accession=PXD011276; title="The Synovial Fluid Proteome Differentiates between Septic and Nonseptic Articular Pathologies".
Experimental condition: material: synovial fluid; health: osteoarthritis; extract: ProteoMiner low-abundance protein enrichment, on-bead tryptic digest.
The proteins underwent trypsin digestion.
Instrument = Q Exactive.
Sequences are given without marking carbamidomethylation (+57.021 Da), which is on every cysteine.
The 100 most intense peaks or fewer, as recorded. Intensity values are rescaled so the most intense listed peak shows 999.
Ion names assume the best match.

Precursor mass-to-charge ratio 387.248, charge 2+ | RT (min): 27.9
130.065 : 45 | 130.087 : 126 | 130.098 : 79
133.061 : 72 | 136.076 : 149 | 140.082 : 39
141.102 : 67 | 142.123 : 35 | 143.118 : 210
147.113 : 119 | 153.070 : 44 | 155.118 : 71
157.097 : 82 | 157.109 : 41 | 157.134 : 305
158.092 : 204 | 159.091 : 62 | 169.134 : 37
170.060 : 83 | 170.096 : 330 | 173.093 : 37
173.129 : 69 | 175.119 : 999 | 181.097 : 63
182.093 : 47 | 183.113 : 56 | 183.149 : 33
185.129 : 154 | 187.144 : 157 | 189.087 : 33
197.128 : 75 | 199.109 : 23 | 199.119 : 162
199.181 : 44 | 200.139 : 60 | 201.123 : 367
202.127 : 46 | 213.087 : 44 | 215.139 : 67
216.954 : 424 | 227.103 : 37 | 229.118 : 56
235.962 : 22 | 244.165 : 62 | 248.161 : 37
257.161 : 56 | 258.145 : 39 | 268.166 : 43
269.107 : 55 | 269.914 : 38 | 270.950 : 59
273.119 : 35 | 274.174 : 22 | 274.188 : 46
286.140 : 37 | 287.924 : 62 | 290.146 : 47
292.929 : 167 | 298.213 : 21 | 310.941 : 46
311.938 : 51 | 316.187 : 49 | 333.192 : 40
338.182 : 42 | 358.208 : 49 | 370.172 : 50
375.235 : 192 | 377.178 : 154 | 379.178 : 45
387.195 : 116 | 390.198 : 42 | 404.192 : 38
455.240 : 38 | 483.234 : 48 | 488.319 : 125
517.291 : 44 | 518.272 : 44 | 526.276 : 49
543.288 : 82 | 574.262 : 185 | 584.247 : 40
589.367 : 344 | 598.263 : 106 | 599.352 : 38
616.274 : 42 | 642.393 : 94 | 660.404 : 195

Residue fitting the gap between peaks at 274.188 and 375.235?
The residue matching the gap of 101.047 is threonine (T), residue mass 101.048.

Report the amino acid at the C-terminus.
R = arginine.

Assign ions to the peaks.
175.119 = y(1); 274.188 = y(2); 375.235 = y(3); 488.319 = y(4); 589.367 = y(5); 660.404 = y(6); 185.129 = b(2); 157.109 = y(1)-H2O; 158.092 = y(1)-NH3; 257.161 = y(2)-NH3; 358.208 = y(3)-NH3; 642.393 = y(6)-H2O; 268.166 = b(3)-H2O; 157.134 = a(2); 316.187 = int(TLT)

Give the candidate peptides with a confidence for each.
LATLTVR (99%)

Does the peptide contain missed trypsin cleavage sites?
Zero.

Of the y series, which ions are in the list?
y1, y2, y3, y4, y5 and y6.

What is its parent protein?
Prenylcysteine oxidase 1 (PCYOX1, F6TMF6), residues 75 to 81.

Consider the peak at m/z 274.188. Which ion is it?
At m/z 274.188 the ion is y(2), which denotes the last 2 residues (VR), charge 1+.